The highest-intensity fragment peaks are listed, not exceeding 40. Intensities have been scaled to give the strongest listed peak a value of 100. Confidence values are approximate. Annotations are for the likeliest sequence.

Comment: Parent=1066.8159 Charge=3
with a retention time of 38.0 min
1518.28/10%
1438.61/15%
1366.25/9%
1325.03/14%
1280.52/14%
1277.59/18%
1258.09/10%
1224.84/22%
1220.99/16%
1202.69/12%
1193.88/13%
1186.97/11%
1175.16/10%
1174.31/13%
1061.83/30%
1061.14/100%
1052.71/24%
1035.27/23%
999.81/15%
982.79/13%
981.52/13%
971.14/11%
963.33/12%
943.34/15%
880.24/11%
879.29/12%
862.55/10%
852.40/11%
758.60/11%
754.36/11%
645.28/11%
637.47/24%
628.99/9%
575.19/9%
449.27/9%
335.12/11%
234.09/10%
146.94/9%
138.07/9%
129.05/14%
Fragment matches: [(146.94, "y1 +K"), (234.09, "y2 +S"), (335.12, "y3 +T"), (449.27, "y4 +N"), (645.28, "y6 +PV"), (758.60, "y7 +L"), (637.47, "y11^2"), (1052.71, "y18^2"), (1174.31, "y20^2 +QD"), (1224.84, "y21^2 +T"), (862.55, "y22^3 +H"), (852.40, "b8"), (1220.99, "b21^2"), (1277.59, "b22^2 +L"), (129.05, "y1-H2O"), (963.33, "b17^2 or b9-NH3"), (1061.14, "p-H2O^3")]
Proposed peptide: (-17.03)-QGEDNSHTQDTEDLEKDTREELPVNTSK
Confidence: 90%
Molecular formula: C129H204N38O57; Theoretical neutral mass: 3197.4233 Da; Precursor mass error: +0.8 ppm; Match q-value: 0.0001; Source protein: Protein LYRIC (Mtdh, Q80WJ7); Species: Mus musculus; Measured neutral mass: 3197.426 Da; Stretches of unproven order: Q1-S6, Q9-D10, T11-D17, T18-E21, P23-V24

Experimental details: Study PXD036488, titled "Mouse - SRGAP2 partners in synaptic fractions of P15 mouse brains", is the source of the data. The biological material was derived from Mus musculus. Conditions of this sample: strain: Swiss; material: brain synaptic membrane fraction; time: postnatal day 15; extract: co-immunoprecipitation, on-bead tryptic digest. For digestion, trypsin was used. Instrument: Orbitrap Fusion, HCD. The fragment scans are low resolution (about ±0.5 m/z).